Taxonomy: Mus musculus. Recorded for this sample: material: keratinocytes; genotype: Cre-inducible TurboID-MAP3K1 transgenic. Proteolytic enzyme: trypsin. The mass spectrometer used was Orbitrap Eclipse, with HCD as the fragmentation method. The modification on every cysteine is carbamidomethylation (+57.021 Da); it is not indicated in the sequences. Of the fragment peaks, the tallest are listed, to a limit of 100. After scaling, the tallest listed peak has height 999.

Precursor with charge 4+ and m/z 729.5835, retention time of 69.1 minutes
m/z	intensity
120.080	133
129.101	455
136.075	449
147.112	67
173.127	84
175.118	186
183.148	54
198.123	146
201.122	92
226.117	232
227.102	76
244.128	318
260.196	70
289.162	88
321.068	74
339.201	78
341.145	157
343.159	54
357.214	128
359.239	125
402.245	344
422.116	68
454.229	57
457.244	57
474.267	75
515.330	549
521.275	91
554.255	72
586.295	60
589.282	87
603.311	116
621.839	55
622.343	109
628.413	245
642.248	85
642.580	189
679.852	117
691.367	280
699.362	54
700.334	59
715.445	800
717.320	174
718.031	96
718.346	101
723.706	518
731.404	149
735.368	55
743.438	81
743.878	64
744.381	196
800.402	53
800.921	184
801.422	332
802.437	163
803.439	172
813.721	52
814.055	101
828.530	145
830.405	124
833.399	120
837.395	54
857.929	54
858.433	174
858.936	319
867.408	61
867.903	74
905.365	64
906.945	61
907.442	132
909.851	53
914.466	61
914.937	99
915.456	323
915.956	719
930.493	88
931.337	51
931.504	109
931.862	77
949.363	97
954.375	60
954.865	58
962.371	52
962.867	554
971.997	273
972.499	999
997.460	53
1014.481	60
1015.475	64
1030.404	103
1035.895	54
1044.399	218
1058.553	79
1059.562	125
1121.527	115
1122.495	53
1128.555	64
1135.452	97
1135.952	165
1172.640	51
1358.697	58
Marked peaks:
- immonium Y, 136.075
- y1, 175.118
- y2, 289.162
- b2, 321.068
- y3, 402.245
- b3, 422.116
- y4, 515.330
- y5, 628.413
- b15^3+, 642.248
- b15^3+ M+1, 642.580
- y6, 715.445
- y7, 828.530
- b15^2+, 962.867
- b16-17^2+, 1035.895
- b16^2+, 1044.399
- b18-18^2+, 1135.452
- b18-17^2+, 1135.952
Suggested sequence: CCTK(+43.01)PESERMPCTEDYLSLILNR
P(correct): 50%
Also possible: other [50%]
Precursor neutral mass: 2914.305 Da